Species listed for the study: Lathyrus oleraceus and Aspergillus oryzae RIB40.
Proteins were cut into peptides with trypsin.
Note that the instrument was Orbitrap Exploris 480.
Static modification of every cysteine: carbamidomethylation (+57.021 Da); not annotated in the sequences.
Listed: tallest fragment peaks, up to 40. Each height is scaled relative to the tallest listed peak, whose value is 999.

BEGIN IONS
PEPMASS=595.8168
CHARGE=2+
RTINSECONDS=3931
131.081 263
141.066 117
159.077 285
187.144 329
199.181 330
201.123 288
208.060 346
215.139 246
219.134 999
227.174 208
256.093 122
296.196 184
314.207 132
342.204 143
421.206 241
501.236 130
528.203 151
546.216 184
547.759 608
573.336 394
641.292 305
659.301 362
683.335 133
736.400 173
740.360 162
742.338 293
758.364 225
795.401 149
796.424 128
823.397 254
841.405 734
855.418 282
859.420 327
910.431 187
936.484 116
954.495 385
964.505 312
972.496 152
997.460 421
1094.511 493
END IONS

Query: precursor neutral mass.
1189.619 Da [(m/z − 1.00728) × 2].

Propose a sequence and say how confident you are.
  GTDGSQIVTILS	99%

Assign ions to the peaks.
219.134 (y2 +LS) | 159.077 (b2 +GT) | 546.216 (b6) | 659.301 (b7 +I) | 758.364 (b8 +V) | 859.420 (b9 +T) | 972.496 (b10 +I) | 201.123 (y2-18) | 314.207 (y3-18) | 141.066 (b2-18) | 256.093 (b3-18) | 528.203 (b6-18) | 641.292 (b7-18) | 740.360 (b8-18) | 841.405 (b9-18) | 954.495 (b10-18) | 131.081 (a2) | 187.144 (internal TI-28) | 199.181 (internal IL-28) | 215.139 (internal TI) | 227.174 (internal IL)